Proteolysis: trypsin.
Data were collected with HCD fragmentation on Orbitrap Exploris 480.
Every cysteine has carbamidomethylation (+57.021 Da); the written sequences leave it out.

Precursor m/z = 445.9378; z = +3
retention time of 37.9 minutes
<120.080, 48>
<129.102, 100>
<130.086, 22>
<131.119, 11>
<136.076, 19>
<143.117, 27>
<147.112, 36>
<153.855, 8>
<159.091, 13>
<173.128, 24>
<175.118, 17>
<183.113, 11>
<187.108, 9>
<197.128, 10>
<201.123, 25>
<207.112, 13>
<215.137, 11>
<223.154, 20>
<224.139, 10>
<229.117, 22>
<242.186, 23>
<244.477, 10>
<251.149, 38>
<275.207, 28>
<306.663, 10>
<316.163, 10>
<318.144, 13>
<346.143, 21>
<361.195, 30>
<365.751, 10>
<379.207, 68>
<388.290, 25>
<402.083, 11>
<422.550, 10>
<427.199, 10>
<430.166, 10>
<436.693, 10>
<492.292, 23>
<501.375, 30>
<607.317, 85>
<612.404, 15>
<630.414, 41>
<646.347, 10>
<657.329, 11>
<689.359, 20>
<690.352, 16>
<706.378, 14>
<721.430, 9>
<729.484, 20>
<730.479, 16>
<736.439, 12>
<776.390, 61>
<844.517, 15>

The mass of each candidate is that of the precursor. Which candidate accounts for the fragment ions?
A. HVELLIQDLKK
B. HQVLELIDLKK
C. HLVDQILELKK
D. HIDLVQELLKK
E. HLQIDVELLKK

Answer: E, HLQIDVELLKK. The b and y ions that match come to 3 for A, 5 for B, 6 for C, 7 for D and 12 for E.

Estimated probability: 99%
Fragment assignments: 129.102 is y1-H2O | 130.086 is y1-NH3 | 147.112 is y1 | 201.123 is internal ID-CO | 223.154 is a2 | 229.117 is internal ID | 242.186 is internal LK | 251.149 is b2 | 275.207 is y2 | 361.195 is b3-H2O | 379.207 is b3 | 388.290 is y3 | 492.292 is b4 | 501.375 is y4 | 607.317 is b5 | 612.404 is y5-H2O | 630.414 is y5 | 689.359 is b6-NH3 | 706.378 is b6 | 729.484 is y6 | 844.517 is y7